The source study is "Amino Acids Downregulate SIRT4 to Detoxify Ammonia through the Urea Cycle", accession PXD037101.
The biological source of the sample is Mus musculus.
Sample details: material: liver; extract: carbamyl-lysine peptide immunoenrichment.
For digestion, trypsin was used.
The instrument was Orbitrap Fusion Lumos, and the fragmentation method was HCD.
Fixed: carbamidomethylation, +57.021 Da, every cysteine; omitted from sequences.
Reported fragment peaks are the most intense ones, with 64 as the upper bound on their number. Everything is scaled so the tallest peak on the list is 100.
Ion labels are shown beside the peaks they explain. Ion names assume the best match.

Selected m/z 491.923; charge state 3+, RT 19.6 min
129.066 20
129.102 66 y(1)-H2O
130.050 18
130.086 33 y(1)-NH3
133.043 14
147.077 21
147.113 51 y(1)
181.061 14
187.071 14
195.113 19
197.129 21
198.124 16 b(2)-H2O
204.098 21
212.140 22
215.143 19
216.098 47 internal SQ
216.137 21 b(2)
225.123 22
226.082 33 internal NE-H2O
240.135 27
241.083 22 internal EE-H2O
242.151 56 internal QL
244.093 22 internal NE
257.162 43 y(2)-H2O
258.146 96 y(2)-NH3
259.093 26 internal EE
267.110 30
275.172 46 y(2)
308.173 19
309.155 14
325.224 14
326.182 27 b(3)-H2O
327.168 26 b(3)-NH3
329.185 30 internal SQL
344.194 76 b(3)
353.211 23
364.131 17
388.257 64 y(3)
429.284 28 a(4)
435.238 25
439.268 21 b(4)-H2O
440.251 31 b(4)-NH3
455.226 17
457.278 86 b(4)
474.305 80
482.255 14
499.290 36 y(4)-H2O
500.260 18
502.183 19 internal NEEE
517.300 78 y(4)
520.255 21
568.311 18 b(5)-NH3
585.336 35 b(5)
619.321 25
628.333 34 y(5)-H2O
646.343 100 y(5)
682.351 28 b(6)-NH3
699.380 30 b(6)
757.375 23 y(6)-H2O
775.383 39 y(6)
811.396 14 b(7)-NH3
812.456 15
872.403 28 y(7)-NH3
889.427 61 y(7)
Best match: KSQLQNEEELQK
How sure: 0.99
Could also be: n/a
Modified residues: none; Chemical formula: C61H104N18O24; Calculated monoisotopic mass: 1472.7471 Da; Matched intensity: 72%; Bonds covered: 10 of 11; Protein match: Cytochrome P450 4A14 (Cyp4a14, O35728); Protein's organism: Mus musculus; Neutral mass: 1472.747 Da; Stretches of unproven order: K1-S2